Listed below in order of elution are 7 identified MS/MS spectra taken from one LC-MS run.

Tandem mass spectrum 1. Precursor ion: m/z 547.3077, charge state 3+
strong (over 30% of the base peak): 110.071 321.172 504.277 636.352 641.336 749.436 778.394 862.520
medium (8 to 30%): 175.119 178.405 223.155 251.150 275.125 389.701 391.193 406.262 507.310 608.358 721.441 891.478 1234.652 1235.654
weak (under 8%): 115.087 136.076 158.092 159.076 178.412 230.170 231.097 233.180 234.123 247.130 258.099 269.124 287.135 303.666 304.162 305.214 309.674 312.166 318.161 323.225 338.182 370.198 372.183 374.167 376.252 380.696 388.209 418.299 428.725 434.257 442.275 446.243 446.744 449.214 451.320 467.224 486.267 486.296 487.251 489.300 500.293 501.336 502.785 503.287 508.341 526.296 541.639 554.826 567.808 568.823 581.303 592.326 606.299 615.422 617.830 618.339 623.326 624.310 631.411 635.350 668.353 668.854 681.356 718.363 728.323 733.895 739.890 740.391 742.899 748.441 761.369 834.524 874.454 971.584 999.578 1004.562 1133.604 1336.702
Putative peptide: (+304.21)-TTEILHHLSER
Confidence: very strong
Calculated mass: 1638.9014 Da
Observed mass: 1638.901 Da
Marked peaks: 110.071 imm H, 158.092 y1-NH3, 175.119 y1, 223.155 int LH-CO, 231.097 int TE, 247.130 int HH-CO, 251.150 int LH, 275.125 int HH, 287.135 y2-NH3, 304.162 y2, 305.214 intact tag, 312.166 y5-H2O^2, 321.172 y5^2, 338.182 int HLS, 374.167 y3-NH3, 380.696 y6-H2O^2, 388.209 int LHH, 389.701 y6^2, 391.193 y3, 406.262 b1, 446.243 y7^2, 446.744 y7^2 isotope, 467.224 int HLSE, 486.267 y4-H2O, 487.251 y4-NH3, 489.300 b2-H2O, 500.293 b6^2, 502.785 y8^2, 503.287 y8^2 isotope, 504.277 y4, 507.310 b2, 568.823 b7^2, 608.358 a3, 617.830 y10^2, 618.339 b3-H2O, 623.326 y5-H2O, 624.310 y5-NH3, 636.352 b3, 641.336 y5, 721.441 a4, 749.436 b4, 761.369 y6-NH3, 778.394 y6, 834.524 a5, 862.520 b5, 874.454 y7-NH3, 891.478 y7, 971.584 a6, 999.578 b6, 1004.562 y8, 1133.604 y9, 1234.652 y10, 1235.654 y10 isotope

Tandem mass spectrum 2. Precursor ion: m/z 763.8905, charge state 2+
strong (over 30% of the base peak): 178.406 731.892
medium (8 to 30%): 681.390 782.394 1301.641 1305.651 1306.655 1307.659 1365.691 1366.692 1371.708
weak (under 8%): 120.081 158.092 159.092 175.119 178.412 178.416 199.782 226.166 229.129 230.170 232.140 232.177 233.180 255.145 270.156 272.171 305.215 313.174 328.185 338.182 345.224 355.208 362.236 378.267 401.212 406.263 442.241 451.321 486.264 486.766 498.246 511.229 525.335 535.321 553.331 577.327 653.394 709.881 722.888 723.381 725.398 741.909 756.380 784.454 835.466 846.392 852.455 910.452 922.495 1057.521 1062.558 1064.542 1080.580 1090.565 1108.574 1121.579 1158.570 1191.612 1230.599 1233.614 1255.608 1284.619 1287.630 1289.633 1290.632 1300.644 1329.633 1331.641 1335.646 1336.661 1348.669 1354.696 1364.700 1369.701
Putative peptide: (+304.21)-TFQPGSWM(+15.99)PR
Confidence: very strong
Calculated mass: 1525.7672 Da
Observed mass: 1525.766 Da
Marked peaks: 120.081 imm F, 158.092 y1-NH3, 159.092 imm W, 175.119 y1, 255.145 y2-NH3, 272.171 y2, 305.215 intact tag, 355.208 y3-CH4SO, 378.267 a1, 406.263 b1, 525.335 a2, 535.321 b2-H2O, 553.331 b2, 653.394 a3, 681.390 b3, 731.892 precursor-CH4SO^2, 782.394 y7-CH4SO, 835.466 b5, 846.392 y7, 910.452 y8-CH4SO, 922.495 b6, 1057.521 y9-CH4SO, 1080.580 a7, 1090.565 b7-H2O, 1108.574 b7, 1191.612 b8-CH4SO, 1255.608 b8, 1335.646 b9-NH3, 1336.661 b9-NH3 isotope

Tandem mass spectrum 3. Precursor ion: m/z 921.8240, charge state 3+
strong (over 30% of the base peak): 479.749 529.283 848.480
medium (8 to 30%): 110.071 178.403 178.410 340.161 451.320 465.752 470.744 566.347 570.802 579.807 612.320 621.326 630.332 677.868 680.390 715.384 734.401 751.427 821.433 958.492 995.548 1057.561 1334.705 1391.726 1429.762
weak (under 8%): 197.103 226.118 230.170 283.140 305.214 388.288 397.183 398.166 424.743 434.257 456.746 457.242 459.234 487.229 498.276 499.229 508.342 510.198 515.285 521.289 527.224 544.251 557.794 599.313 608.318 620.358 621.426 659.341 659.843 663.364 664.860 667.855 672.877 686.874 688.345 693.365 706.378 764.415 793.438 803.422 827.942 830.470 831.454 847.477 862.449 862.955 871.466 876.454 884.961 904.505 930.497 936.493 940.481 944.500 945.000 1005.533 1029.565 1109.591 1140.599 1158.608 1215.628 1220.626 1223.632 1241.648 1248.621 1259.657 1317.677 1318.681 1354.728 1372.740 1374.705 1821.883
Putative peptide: (+304.21)-ESVNSHVTTLGPQNFPANDK(+304.21)
Confidence: very strong
Calculated mass: 2762.4485 Da
Observed mass: 2762.450 Da
Marked peaks: 110.071 imm H, 226.118 int PQ, 283.140 int GPQ, 305.214 intact tag, 340.161 int PQN, 397.183 int GPQN, 398.166 int PAND, 424.743 y5^2, 434.257 b1, 451.320 y1, 470.744 b6-H2O^2, 479.749 b6^2, 487.229 int PQNF, 498.276 y6^2, 521.289 b2, 529.283 b7^2, 566.347 y2, 570.802 b8-H2O^2, 579.807 b8^2, 620.358 b3, 621.326 b9-H2O^2, 630.332 b9^2, 659.341 y9-NH3^2, 659.843 y9-NH3^2 isotope, 663.364 y3-NH3, 667.855 y9^2, 677.868 b10-H2O^2, 680.390 y3, 686.874 b10^2, 706.378 b11-H2O^2, 715.384 b11^2, 734.401 b4, 751.427 y4, 793.438 a5, 821.433 b5, 827.942 b13^2, 830.470 y5-H2O, 831.454 y5-NH3, 848.480 y5, 876.454 b14-NH3^2, 884.961 b14^2, 930.497 a6, 940.481 b6-H2O, 958.492 b6, 995.548 y6, 1029.565 a7, 1057.561 b7, 1109.591 y7, 1140.599 b8-H2O, 1158.608 b8, 1220.626 y8-NH3, 1241.648 b9-H2O, 1259.657 b9, 1317.677 y9-NH3, 1318.681 y9-NH3 isotope, 1334.705 y9, 1354.728 b10-H2O, 1372.740 b10, 1374.705 y10-NH3, 1391.726 y10, 1429.762 b11

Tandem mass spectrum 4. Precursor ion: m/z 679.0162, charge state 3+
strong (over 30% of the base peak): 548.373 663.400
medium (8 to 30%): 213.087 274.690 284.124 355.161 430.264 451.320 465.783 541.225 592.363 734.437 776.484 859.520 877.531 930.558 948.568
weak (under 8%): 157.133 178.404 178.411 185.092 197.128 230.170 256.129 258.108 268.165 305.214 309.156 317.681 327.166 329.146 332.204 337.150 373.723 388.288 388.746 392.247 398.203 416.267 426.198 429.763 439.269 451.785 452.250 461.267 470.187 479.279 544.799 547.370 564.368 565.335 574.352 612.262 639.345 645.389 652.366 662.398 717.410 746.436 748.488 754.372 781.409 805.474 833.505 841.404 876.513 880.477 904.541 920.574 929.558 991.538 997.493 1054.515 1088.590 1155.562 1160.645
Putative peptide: (+304.21)-M(+15.99)ISEVTGGVSDTISYR
Confidence: strong
Calculated mass: 2034.0264 Da
Observed mass: 2034.027 Da
Marked peaks: 305.214 intact tag, 452.250 b1, 565.335 b2, 639.345 y5, 652.366 b3, 717.410 b4-CH4SO, 754.372 y6, 781.409 b4, 841.404 y7, 880.477 b5, 997.493 y9, 1054.515 y10, 1155.562 y11

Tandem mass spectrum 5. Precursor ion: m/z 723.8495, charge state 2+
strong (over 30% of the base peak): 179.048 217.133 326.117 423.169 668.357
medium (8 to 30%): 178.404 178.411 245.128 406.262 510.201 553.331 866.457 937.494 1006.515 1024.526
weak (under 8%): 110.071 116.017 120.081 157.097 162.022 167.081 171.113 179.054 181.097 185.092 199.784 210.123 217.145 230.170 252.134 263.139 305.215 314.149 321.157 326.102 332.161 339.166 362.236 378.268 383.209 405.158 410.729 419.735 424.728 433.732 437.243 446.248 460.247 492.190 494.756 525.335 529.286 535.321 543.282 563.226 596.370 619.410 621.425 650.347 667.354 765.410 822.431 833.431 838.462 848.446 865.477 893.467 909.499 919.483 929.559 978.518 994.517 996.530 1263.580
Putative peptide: (+304.21)-TFDPTASPFC(+57.02)
Confidence: very strong
Calculated mass: 1445.6822 Da
Observed mass: 1445.684 Da
Marked peaks: 120.081 imm F, 157.097 int SP-CO, 167.081 int SP-H2O, 179.048 y1, 185.092 int SP, 217.133 int PF-CO, 245.128 int PF, 305.215 intact tag, 314.149 int SPF-H2O, 326.117 y2, 332.161 int SPF, 378.268 a1, 405.158 y3-H2O, 406.262 b1, 423.169 y3, 492.190 y4-H2O, 510.201 y4, 525.335 a2, 535.321 b2-H2O, 553.331 b2, 563.226 y5-H2O, 650.347 b3-H2O, 668.357 b3, 765.410 b4, 838.462 a5, 848.446 b5-H2O, 866.457 b5, 909.499 a6, 919.483 b6-H2O, 937.494 b6, 996.530 a7, 1006.515 b7-H2O, 1024.526 b7

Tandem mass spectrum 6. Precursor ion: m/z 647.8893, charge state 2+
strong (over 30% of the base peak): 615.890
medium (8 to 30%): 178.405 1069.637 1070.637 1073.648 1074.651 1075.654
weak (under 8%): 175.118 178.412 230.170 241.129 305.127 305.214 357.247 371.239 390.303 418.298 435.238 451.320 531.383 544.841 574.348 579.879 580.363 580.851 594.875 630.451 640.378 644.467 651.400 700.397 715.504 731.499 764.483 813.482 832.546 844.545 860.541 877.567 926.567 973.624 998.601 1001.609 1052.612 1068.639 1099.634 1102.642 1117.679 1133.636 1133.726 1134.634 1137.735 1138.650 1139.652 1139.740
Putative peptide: (+304.21)-LLVTELM(+15.99)R
Confidence: strong
Calculated mass: 1293.7651 Da
Observed mass: 1293.764 Da
Marked peaks: 175.118 y1, 305.127 y2-NH3, 305.214 intact tag, 371.239 y3-CH4SO, 390.303 a1, 418.298 b1, 435.238 y3, 531.383 b2, 615.890 precursor-CH4SO^2, 630.451 b3, 700.397 y6-CH4SO, 731.499 b4, 813.482 y7-CH4SO, 832.546 a5, 860.541 b5, 973.624 b6, 1102.642 b7-H2O

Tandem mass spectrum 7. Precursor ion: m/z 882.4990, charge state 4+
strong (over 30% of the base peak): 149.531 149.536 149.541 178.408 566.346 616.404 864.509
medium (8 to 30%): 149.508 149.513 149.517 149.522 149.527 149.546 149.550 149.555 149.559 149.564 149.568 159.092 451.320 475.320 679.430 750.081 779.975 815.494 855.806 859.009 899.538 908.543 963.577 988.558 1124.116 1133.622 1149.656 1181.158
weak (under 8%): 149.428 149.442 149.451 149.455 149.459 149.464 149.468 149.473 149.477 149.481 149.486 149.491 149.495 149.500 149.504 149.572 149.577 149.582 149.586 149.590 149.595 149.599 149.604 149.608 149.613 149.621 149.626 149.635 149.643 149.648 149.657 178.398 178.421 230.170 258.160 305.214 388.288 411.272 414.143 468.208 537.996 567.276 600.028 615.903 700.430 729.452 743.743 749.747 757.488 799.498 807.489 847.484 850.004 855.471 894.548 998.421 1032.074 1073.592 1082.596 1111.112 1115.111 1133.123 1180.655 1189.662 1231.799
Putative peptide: (+304.21)-GLPQVK(+304.21)PETASVC(+57.02)STTLWVGQLDK(+304.21)
Confidence: very strong
Calculated mass: 3525.9687 Da
Observed mass: 3525.967 Da
Marked peaks: 159.092 imm W, 305.214 intact tag, 451.320 y1, 475.320 b2, 566.346 y2, 616.404 b6^2, 679.430 y3, 700.430 b4, 729.452 b8^2, 757.488 int PQVK(+304.21), 779.975 b9^2, 799.498 b5, 807.489 y4, 815.494 b10^2, 847.484 y5-NH3, 850.004 b11-H2O^2, 859.009 b11^2, 864.509 y5, 899.538 b12-H2O^2, 908.543 b12^2, 963.577 y6, 988.558 b13^2, 1032.074 b14^2, 1073.592 b15-H2O^2, 1082.596 b15^2, 1124.116 b16-H2O^2, 1133.123 b16^2, 1133.622 b16^2 isotope, 1149.656 y7, 1180.655 b17-H2O^2, 1181.158 b17-NH3^2, 1189.662 b17^2, 1231.799 b6

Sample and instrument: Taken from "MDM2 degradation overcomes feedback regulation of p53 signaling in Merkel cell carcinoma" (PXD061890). The sample under study is from Homo sapiens. Peptides were produced with trypsin as the protease. Instrument: Orbitrap Fusion Lumos; fragmentation: HCD.